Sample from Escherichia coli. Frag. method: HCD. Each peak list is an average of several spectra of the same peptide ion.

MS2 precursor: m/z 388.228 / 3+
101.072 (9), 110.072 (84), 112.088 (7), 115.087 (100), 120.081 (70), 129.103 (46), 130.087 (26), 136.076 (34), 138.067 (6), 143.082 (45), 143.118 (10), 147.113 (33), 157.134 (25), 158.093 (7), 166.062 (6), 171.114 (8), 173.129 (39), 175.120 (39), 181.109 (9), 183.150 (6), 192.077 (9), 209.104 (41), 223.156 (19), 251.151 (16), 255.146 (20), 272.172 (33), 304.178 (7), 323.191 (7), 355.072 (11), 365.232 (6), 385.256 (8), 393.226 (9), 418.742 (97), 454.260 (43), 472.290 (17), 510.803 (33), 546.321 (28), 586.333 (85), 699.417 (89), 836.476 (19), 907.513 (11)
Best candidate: AALAHINSLPR, high
Cleavages seen: 10 of 10
Identified fragments: 110.07 imm H, 112.09 imm R-NH3, 115.09 a2+, 143.08 b2+, 158.09 y1-NH3+, 175.12 y1+, 181.11 internal-AH-CO, 209.10 internal-AH, 223.16 internal-HI-CO, 251.15 internal-HI, 255.15 y2-NH3+, 272.17 y2+, 385.26 y3+, 393.23 internal-ALAH, 418.74 y7++, 454.26 y8++, 472.29 y4+, 510.80 y9++, 546.32 y10++, 586.33 y5+, 699.42 y6+, 836.48 y7+, 907.51 y8+